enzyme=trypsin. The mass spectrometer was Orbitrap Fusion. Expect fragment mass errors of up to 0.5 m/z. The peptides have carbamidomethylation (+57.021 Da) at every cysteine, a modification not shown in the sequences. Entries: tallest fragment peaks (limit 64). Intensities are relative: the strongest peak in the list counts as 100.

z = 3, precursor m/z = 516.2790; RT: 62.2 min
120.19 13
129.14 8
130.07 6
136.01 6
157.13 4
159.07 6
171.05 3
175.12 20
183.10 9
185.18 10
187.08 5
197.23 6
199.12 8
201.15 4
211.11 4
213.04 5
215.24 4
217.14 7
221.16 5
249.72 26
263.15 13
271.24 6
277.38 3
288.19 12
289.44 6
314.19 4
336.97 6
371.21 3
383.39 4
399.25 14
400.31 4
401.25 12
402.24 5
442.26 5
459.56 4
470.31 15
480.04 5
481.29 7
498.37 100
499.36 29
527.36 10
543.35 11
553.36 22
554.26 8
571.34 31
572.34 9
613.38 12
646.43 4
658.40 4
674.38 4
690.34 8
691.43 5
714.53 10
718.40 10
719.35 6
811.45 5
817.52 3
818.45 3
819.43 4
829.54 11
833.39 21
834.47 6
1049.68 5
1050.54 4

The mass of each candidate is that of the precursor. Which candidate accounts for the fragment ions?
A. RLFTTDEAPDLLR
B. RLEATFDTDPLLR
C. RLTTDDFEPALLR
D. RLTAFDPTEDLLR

It's B: RLEATFDTDPLLR. Tally of matched b and y ions: 6 for A, 16 for B, 6 for C and 10 for D.

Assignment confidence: 0.99
Ion assignments:
175.12 → y1
288.19 → y2
401.25 → y3
201.15 → y3++
498.37 → y4
249.72 → y4++
613.38 → y5
714.53 → y6
829.54 → y7
399.25 → b3
470.31 → b4
571.34 → b5
718.40 → b6
833.39 → b7
157.13 → y1-H2O
383.39 → y3-H2O
481.29 → y4-NH3
811.45 → y7-H2O
553.36 → b5-H2O
129.14 → a1
371.21 → a3
442.26 → a4
543.35 → a5
120.19 → immonium F
400.31 → b3 isotope
499.36 → y4 isotope
572.34 → b5 isotope
719.35 → b6 isotope
834.47 → b7 isotope